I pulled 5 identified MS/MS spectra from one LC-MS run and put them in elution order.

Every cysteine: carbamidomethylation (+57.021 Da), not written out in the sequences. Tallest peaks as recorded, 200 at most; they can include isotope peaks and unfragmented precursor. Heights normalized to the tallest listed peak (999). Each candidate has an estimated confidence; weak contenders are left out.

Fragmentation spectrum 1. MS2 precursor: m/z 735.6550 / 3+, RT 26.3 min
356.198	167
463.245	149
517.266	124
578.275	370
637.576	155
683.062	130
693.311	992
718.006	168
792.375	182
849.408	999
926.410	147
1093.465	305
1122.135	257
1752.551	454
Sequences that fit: {"IGANPSAEEGGEDEGVDDSTQK": "fairly confident"}
Identified fragments: 463.25 [y4], 578.28 [y5], 693.31 [y6], 792.38 [y7], 849.41 [y8], 1093.47 [y10], 356.20 [b4], 926.41 [b10]

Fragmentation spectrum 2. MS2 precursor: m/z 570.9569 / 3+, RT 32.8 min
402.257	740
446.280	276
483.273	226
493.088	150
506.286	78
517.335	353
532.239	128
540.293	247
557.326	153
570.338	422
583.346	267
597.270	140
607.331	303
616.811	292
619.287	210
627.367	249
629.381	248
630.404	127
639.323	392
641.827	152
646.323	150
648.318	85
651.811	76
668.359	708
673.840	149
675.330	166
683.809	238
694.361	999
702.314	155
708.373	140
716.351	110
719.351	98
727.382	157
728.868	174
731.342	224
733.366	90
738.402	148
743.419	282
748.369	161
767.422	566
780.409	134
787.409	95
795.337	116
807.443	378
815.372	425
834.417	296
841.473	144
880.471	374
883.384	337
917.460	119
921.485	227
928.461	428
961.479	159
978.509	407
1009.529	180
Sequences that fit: {"HVVFGQVIEGM(ox)EVVK + an aluminium ion in place of three protons (+23.958 Da) (site open)": "fairly confident"}
Identified fragments: 702.31 [y6], 787.41 [y14²⁺], 483.27 [b4], 540.29 [b5], 668.36 [b6], 767.42 [b7], 1009.53 [b9], 683.81 [b12²⁺], 728.87 [y13-H2O²⁺]

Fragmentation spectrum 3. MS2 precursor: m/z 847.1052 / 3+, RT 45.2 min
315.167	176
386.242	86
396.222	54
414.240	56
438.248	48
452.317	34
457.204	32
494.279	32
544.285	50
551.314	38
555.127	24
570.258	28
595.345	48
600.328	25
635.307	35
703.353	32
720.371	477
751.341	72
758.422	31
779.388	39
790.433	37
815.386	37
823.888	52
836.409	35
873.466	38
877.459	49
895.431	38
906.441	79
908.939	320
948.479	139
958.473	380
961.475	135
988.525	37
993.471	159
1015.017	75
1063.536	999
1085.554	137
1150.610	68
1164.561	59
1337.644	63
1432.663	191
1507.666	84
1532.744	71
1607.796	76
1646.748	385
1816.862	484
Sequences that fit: {"GGSLVPLVGIDVW(diox)EHAYYLQYK": "fairly confident"}
Identified fragments: 551.31 [y4], 877.46 [y6], 948.48 [y7], 1085.55 [y8], 1432.66 [y10], 1646.75 [y12], 823.89 [y12²⁺], 1816.86 [y14], 908.94 [y14²⁺], 958.47 [y15²⁺], 1015.02 [y16²⁺], 1063.54 [y17²⁺], 315.17 [b4], 414.24 [b5], 815.39 [y12-NH3²⁺], 396.22 [b5-H2O], 386.24 [a5]

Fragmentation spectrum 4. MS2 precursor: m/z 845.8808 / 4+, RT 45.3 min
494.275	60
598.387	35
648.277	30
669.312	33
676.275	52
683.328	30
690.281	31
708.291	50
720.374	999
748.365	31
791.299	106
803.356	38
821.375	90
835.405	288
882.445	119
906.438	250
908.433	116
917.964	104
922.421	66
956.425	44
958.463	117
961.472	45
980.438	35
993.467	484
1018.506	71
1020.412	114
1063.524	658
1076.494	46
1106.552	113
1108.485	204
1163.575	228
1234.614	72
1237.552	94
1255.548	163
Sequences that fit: {"SGESPSYLTGEFPGDYGWDTAGLSADPETFAR": "fairly confident"}
Identified fragments: 494.28 [y4], 720.37 [y6], 835.41 [y7], 906.44 [y8], 993.47 [y9], 1106.55 [y10], 1163.58 [y11], 1234.61 [y12], 708.29 [b7], 821.38 [b8], 922.42 [b9], 1108.49 [b11], 1255.55 [b12], 690.28 [b7-H2O], 803.36 [b8-H2O], 1237.55 [b12-H2O], 676.28 [internal PGDYGW]

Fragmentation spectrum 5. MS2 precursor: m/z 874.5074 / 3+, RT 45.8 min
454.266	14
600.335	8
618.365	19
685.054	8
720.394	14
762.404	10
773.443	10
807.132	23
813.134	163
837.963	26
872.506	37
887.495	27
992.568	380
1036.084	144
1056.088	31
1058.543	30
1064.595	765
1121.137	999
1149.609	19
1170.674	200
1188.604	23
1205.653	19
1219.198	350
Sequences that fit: {"AIPVIGSPLVELLRGSASVGQSTLTR": "fairly confident"}
Identified fragments: 773.44 [y15²⁺], 837.96 [y16²⁺], 887.50 [y17²⁺], 992.57 [y19²⁺], 1036.08 [y20²⁺], 1064.60 [y21²⁺], 1121.14 [y22²⁺], 1170.67 [y23²⁺], 1219.20 [y24²⁺], 813.13 [y24³⁺], 1056.09 [y21-NH3²⁺], 872.51 [b18-NH3²⁺], 454.27 [internal PVIGS]

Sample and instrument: The biological material was derived from Arabidopsis thaliana. Digestion: trypsin. The measurements were made on Q Exactive.